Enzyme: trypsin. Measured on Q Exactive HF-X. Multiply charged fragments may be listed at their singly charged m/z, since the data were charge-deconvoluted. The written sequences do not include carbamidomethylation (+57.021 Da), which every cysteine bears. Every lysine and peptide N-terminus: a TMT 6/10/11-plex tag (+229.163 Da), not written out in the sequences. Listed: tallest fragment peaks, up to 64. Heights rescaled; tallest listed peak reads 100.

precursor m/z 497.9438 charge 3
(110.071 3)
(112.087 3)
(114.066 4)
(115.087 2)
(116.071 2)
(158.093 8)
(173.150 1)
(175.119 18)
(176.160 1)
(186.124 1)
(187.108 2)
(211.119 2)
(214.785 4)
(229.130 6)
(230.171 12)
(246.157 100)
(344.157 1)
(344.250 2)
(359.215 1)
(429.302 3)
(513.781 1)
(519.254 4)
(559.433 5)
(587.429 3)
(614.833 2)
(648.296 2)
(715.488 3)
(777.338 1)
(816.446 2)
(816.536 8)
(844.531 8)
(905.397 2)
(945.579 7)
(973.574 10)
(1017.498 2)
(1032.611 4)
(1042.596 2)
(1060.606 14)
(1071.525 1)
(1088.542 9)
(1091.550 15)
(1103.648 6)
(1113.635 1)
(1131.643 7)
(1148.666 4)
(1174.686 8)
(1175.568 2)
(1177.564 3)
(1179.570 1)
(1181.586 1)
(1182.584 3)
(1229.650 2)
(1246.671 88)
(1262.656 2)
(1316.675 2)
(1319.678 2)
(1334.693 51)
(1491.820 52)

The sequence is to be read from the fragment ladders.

Precursor: m/z 497.9438; charge: 3+; neutral mass: 1490.810 Da.

Start at 19.018 (water plus a proton) and follow the y series from the C-terminus:
y1 175.119: +156.101 = R
y2 246.157: +71.038 = A
y(n) 519.254: +273.097 = perhaps C(+57.02) + L/I, or S + W (order unknown)
y(n) 648.296: +129.042 = E
y(n) 777.338: +129.042 = E
y(n) 905.397: +128.059 = Q
From: last y ion; to: whole peptide (MH+); difference: 586.42 = K(+229.16) with the terminal +229.16

b ions in order from the N-terminus, measured from a proton (1.007):
b1 587.429: +586.422 = K(+229.16) with the terminal +229.16
b2 715.488: +128.059 = Q
b3 844.531: +129.043 = E
b4 973.574: +129.043 = E
b5 1060.606: +87.032 = S
b6 1131.643: +71.037 = A
b7 1246.671: +115.028 = D
Delta (MH+ - H2O - last b): 227.14 = perhaps A + R, or L/I + N, or Q + V (order unknown)

The peptide in the match is KQEESADAR, at 1490.809 Da by calculation.

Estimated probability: 99%
Ions assigned: y1 = 175.119 | y2 = 246.157 | y5 = 519.254 | y6 = 648.296 | y7 = 777.338 | y8 = 905.397 | b1 = 587.429 | b2 = 715.488 | b3 = 844.531 | b4 = 973.574 | b5 = 1060.606 | b6 = 1131.643 | b7 = 1246.671 | y1-NH3 = 158.093 | y2-NH3 = 229.130 | y3-NH3 = 344.157 | b5-H2O = 1042.596 | b6-H2O = 1113.635 | b7-NH3 = 1229.650 | b7-H2O++ = 614.833 | a1 = 559.433 | a3 = 816.536 | a4 = 945.579 | a5 = 1032.611 | a6 = 1103.648 | parent = 1491.820 | immonium R-NH3 = 112.087 | cleaved tag = 230.171